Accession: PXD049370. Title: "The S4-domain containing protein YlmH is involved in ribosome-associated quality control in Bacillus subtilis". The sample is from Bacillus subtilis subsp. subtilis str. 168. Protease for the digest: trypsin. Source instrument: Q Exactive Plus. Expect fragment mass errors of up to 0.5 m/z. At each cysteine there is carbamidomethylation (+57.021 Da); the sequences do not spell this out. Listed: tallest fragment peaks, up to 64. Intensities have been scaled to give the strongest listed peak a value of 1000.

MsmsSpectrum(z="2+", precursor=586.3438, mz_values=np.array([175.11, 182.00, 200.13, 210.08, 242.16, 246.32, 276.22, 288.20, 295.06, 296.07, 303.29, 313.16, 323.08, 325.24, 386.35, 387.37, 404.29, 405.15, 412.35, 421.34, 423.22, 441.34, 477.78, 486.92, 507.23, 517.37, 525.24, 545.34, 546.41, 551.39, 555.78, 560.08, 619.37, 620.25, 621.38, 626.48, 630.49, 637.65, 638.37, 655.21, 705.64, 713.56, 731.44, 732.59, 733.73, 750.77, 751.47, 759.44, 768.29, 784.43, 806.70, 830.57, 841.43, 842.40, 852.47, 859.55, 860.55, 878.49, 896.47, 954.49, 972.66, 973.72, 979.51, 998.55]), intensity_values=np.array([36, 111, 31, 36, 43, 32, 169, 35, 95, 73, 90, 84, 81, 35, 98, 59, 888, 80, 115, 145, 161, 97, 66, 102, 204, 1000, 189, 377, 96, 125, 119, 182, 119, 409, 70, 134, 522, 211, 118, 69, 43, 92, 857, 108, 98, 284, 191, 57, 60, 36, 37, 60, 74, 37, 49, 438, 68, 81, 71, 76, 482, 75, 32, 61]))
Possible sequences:
  QALQTLIQTR (99%)
PTMs: none
Theoretical neutral mass: 1170.6721 Da
Intensity explained: 61%
Bond coverage: 8 of 9
Protein match: CCA-adding enzyme (cca, P42977)
Species: Bacillus subtilis
Interpreted peaks:
175.11,y1
200.13,b2
276.22,y2
313.16,b3
386.35,y3-H2O
404.29,y3
405.15,y3 M+1
421.34,y7-H2O++
423.22,b4-H2O
441.34,b4
486.92,y8++
517.37,y4
525.24,b5-NH3
630.49,y5
638.37,b6-NH3
713.56,y6-H2O
731.44,y6
732.59,y6 M+1
751.47,b7-NH3
859.55,y7
860.55,y7 M+1
878.49,b8-H2O
896.47,b8
972.66,y8
973.72,y8 M+1